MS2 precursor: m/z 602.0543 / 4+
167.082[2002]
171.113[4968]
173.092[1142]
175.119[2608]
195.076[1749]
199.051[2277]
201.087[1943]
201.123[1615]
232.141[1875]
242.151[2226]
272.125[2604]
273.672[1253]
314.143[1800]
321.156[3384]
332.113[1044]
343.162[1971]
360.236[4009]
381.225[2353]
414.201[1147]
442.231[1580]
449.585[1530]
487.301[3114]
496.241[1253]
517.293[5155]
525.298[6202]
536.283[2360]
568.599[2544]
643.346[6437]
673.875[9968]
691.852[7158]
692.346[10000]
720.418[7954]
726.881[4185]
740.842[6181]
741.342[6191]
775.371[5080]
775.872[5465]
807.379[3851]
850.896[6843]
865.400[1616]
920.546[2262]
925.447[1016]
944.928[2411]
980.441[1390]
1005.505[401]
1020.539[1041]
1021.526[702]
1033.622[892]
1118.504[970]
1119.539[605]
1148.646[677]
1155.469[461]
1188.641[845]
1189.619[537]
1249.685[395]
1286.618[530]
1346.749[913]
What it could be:
- VAAAEASTDDQPTDLSLPKNPHK (confidence 90%)
PTMs: none; Explained intensity: 25%; Backbone bonds with an ion: 10 of 22; Protein match: AT-rich interactive domain-containing protein 5B (Arid5b, Q8BM75); Protein positions: 894-916; Measured neutral mass: 2404.188 Da
Peak annotations:
381.23,y3
720.42,y6
920.55,y8
1033.62,y9
1148.65,y10
1249.69,y11
1346.75,y12
673.88,y12(2+)
449.59,y12(3+)
171.11,b2
242.15,b3
442.23,b5
272.13,internal AAE
343.16,internal AAAE

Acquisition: Sample organism: Mus musculus. Sample conditions: material: nuclear extract; extract: GFP-trap immunoprecipitate. enzyme=trypsin. Acquisition: HCD on Q Exactive HF-X.